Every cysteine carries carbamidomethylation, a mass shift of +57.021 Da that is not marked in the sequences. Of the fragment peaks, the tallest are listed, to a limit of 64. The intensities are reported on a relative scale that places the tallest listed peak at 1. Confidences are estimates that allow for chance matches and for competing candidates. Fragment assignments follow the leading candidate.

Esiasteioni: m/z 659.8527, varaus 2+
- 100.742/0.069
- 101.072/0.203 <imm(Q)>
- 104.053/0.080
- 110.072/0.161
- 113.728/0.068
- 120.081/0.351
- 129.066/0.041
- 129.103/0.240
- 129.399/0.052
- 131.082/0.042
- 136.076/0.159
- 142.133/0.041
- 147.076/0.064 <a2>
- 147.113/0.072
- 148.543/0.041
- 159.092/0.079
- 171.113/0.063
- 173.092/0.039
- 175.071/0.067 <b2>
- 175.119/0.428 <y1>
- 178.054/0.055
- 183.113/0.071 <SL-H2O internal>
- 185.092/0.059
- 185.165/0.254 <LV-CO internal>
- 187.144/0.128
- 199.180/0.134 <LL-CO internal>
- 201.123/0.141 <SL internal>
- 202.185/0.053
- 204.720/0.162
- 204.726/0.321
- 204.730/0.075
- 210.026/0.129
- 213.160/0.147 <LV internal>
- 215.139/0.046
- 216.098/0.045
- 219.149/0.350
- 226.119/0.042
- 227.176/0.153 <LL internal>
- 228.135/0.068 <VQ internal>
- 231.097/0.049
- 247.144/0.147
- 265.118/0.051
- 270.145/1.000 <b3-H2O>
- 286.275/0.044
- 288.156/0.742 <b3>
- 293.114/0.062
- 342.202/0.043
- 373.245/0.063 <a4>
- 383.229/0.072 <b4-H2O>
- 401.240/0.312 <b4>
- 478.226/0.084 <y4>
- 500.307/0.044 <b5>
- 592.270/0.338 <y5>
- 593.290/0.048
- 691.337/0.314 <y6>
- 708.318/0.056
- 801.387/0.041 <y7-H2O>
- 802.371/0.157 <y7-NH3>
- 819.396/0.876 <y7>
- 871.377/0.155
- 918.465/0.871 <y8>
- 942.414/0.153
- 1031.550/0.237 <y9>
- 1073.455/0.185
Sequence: SSLLVQVNSSER (prob. 99%)
Modified residues: none
Chemical formula: C54H95N17O21
Calculated monoisotopic mass: 1317.6888 Da
Precursor error: +1.5 ppm
Matched intensity: 63%
Cleavages seen: 8 of 11
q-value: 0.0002
Measured neutral mass: 1317.691 Da

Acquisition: Proteins were proteolysed with trypsin. Acquisition instrument: Q Exactive.